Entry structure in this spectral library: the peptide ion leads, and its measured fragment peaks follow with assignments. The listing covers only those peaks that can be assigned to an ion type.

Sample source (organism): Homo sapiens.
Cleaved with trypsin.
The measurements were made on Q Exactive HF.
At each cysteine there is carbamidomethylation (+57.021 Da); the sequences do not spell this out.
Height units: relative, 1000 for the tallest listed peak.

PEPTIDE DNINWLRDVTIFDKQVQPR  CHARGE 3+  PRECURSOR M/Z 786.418
120.08 = 417 imm. F, 175.12 = 94 y1, 230.08 = 1000 b2, 272.17 = 411 y2, 343.16 = 101 b3, 378.23 = 300 y6(2+), 400.23 = 142 y3, 457.20 = 91 b4, 499.30 = 618 y4, 509.28 = 285 y8(2+)
565.81 = 82 y9(2+), 627.36 = 895 y5, 755.45 = 664 y6, 780.74 = 118 precursor-NH3(3+), 870.48 = 572 y7, 951.01 = 90 y15(2+), 951.52 = 152 y15(2+)+i, 999.53 = 92 y8-H2O, 1008.04 = 311 y16(2+), 1008.55 = 628 y16(2+)+i
1017.55 = 779 y8, 1027.48 = 246 b8, 1130.63 = 274 y9, 1209.59 = 156 b10-H2O, 1210.58 = 114 b10-NH3, 1227.61 = 273 b10
Conf.: very high, 99%